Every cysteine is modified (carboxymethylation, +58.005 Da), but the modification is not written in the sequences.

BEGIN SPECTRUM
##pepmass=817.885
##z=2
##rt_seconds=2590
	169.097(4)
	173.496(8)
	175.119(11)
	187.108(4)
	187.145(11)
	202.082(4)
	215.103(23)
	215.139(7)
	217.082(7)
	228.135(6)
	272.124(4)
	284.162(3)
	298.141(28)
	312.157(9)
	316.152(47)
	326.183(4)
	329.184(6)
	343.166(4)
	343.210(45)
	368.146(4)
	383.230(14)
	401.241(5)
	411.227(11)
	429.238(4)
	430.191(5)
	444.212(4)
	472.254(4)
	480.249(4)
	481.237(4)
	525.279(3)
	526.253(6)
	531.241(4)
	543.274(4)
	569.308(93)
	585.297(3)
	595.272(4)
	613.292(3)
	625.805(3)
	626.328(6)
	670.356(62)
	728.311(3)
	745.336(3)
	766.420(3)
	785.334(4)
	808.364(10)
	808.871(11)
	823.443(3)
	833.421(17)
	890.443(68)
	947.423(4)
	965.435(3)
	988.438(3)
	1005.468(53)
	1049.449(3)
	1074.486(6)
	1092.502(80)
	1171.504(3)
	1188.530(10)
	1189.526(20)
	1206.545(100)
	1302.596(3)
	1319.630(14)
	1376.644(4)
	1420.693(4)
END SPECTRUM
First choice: VDTLNSDGYTPEPAR (99%)
Explained intensity: 86% | Species: Mus musculus | Order not fixed by the main ion series: V1-D2, P13-A14
Fragment annotation: 169.097 -> PA internal; 175.119 -> y(1); 187.108 -> a(2); 187.145 -> TL-CO internal; 202.082 -> NS internal; 215.103 -> b(2); 215.139 -> TL internal; 217.082 -> DT internal; 228.135 -> LN internal; 298.141 -> b(3)-H2O; 316.152 -> b(3); 326.183 -> y(3)-NH3; 329.184 -> TLN internal; 343.210 -> y(3); 401.241 -> a(4); 411.227 -> b(4)-H2O; 429.238 -> b(4); 444.212 -> DTLN internal; 472.254 -> y(4); 526.253 -> b(5)-NH3; 569.308 -> y(5); 613.292 -> b(6)-NH3; 670.356 -> y(6); 728.311 -> b(7)-NH3; 745.336 -> b(7); 785.334 -> b(8)-NH3; 833.421 -> y(7); 890.443 -> y(8); 947.423 -> b(9)-H2O; 965.435 -> b(9); 988.438 -> y(9)-NH3; 1005.468 -> y(9); 1049.449 -> b(10)-NH3; 1074.486 -> y(10)-H2O; 1092.502 -> y(10); 1188.530 -> y(11)-H2O; 1189.526 -> y(11)-NH3; 1206.545 -> y(11); 1302.596 -> y(12)-NH3; 1319.630 -> y(12)

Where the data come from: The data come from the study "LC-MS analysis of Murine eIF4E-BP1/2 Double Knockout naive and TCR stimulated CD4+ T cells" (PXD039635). The sample was prepared from Mus musculus. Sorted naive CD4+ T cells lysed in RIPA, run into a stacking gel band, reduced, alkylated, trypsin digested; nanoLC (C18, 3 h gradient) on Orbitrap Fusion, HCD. The protein sample was treated with trypsin for digestion. The spectra were recorded on Orbitrap Fusion.